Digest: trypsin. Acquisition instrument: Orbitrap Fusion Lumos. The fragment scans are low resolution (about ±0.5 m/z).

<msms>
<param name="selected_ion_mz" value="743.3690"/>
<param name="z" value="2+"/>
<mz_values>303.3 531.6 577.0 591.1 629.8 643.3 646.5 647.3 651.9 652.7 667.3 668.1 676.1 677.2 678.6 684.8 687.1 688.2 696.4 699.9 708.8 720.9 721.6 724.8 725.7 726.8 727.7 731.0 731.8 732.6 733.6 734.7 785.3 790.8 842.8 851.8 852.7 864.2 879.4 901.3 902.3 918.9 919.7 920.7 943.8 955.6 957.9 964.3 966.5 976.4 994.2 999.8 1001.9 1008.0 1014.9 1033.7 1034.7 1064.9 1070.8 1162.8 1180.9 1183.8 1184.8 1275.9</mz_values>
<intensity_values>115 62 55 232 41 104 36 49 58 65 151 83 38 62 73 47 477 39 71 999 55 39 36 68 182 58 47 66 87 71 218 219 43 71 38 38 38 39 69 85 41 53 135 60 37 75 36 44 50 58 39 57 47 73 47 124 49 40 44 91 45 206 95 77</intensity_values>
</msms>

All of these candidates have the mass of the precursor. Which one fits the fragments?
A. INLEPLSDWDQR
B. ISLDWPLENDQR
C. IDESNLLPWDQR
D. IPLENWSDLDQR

D, that is, IPLENWSDLDQR. b and y ions matched: 5 for A, 4 for B, 5 for C and 11 for D.

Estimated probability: 99%
Annotated peaks: [(303.3, "y2"), (531.6, "y4"), (646.5, "y5"), (687.1, "y11++"), (733.6, "y6"), (734.7, "p-H2O++"), (919.7, "y7"), (920.7, "y7 isotope"), (955.6, "b8"), (1033.7, "y8"), (1034.7, "y8 isotope"), (1162.8, "y9"), (1183.8, "b10"), (1184.8, "b10 isotope"), (1275.9, "y10")]